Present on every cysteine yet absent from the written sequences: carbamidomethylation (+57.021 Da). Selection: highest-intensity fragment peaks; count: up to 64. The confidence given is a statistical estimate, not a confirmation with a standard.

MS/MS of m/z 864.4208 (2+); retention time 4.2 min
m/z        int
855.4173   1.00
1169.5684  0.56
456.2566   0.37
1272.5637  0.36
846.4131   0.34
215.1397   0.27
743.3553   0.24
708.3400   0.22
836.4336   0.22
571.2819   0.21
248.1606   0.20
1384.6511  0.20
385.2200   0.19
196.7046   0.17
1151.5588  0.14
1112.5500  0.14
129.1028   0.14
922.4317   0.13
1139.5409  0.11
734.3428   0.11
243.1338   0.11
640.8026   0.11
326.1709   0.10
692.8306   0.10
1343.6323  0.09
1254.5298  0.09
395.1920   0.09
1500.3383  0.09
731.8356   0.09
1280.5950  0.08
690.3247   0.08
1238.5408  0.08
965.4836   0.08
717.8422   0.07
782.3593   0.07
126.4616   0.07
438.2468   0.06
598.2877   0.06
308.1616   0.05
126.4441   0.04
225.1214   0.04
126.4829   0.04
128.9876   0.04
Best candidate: ELTSQGFEKHDAHTK 99%
Modifications: none
Error: -0.2 ppm
Backbone bonds with an ion: 11 of 14
Protein: Twinfilin (SMACR_05307, A0A8S8ZSN1)
Order not fixed by the main ion series: E1-L2, S4-Q5, T14-K15
Ions assigned:
y1-H2O 129.10
a2 215.14
b2-H2O 225.12
b2 243.13
y2 248.16
b3-H2O 326.17
y3 385.22
y4-H2O 438.25
y4 456.26
y5 571.28
b6-H2O 598.29
y11-NH3 2+ 640.80
y6-H2O 690.32
y12 2+ 692.83
y6 708.34
b13-H2O 2+ 731.84
y13-H2O 2+ 734.34
y13 2+ 743.36
b14-H2O 2+ 782.36
y7 836.43
parent-H2O 2+ 855.42
y8 965.48
y9 1112.55
b10-H2O 1139.54
y10-H2O 1151.56
y10 1169.57
b11 1272.56
y11-NH3 1280.60
b12 1343.63
y12 1384.65

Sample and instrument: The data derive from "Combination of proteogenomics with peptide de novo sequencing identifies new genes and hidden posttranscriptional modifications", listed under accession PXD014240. Derived from Sordaria macrospora. Sample conditions: strain: R19027 (wild type); genotype: wild type; genome: PRJNA391581; material: mycelium; time: 7 days; medium: BMM liquid medium; method: trypsin digestion, pH 8. Peptides were produced with trypsin as the protease.